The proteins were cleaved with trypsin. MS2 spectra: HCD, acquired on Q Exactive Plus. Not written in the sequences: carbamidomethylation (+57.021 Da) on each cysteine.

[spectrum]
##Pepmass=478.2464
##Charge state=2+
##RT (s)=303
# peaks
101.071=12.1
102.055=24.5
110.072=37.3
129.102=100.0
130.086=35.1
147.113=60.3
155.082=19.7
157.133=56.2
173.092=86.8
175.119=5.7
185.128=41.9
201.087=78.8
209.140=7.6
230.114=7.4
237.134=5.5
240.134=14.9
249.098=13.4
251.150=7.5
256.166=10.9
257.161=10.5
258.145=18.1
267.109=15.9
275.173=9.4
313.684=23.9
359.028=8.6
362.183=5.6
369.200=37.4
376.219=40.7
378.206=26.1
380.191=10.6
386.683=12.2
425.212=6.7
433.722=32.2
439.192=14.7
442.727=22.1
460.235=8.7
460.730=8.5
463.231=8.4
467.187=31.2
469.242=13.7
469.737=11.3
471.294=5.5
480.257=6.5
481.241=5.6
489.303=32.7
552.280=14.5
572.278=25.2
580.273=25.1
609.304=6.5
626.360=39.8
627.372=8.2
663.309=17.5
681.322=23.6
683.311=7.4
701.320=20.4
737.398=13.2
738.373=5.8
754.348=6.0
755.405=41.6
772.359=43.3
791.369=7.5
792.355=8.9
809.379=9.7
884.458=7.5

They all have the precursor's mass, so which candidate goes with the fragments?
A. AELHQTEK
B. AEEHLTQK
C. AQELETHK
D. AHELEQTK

Answer: B
Count of matched b and y ions: 7 for A, 14 for B, 4 for C and 6 for D.

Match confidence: 0.99
Labelled peaks:
imm(Q)	101.07
imm(E)	102.06
imm(H)	110.07
y1-H2O	129.10
y1-NH3	130.09
y1	147.11
a2	173.09
b2	201.09
internal TQ	230.11
internal EH-H2O	249.10
internal HL	251.15
y2-H2O	257.16
y2-NH3	258.15
internal EH	267.11
y2	275.17
y5²⁺	313.68
internal EHL-H2O	362.18
y6-H2O²⁺	369.20
y3	376.22
y6²⁺	378.21
internal EHL	380.19
y7-H2O²⁺	433.72
a4	439.19
y7²⁺	442.73
b4	467.19
precursor-H2O²⁺	469.24
precursor-NH3²⁺	469.74
y4-H2O	471.29
internal HLTQ	480.26
internal EHLT	481.24
y4	489.30
a5	552.28
b5	580.27
y5	626.36
b6-H2O	663.31
b6	681.32
y6-H2O	737.40
y6-NH3	738.37
y6	755.41
b7-H2O	791.37
b7-NH3	792.36
b7	809.38